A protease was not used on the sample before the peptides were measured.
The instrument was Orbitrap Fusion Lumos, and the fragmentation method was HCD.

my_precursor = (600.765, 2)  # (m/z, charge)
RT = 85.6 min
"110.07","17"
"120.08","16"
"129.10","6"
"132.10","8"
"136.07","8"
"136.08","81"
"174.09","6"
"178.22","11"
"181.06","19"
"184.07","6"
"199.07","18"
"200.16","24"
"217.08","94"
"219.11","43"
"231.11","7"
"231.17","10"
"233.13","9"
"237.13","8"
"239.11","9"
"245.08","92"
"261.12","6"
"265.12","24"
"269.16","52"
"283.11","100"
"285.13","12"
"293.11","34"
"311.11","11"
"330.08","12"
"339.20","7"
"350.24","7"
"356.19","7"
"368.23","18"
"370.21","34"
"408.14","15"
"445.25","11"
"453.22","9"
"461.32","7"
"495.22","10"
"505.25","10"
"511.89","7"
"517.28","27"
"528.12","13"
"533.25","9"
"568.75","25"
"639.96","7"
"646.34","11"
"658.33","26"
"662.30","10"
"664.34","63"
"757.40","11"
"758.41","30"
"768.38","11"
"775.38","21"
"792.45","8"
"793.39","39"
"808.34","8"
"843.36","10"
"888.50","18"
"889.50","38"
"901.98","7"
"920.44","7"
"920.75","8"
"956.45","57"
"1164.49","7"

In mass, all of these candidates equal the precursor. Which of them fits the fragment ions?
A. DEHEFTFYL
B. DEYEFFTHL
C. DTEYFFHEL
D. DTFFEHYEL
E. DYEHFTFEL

Option B: DEYEFFTHL.

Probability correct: 99%
Matched peaks: a2+ at 217.08 | b2+ at 245.08 | immonium Y at 136.08 | y5+ at 664.34 | y7+ at 956.45 | y2+ at 269.16 | y6+ at 793.39 | EY internal at 293.11 | y3+ at 370.21 | y4+ at 517.28 | EY-CO internal at 265.12 | y6-H2O+ at 775.38 | immonium H at 110.07 | immonium F at 120.08 | b3+ at 408.14 | y5-H2O+ at 646.34 | FFTH internal at 533.25 | TH internal at 239.11 | y1+ at 132.10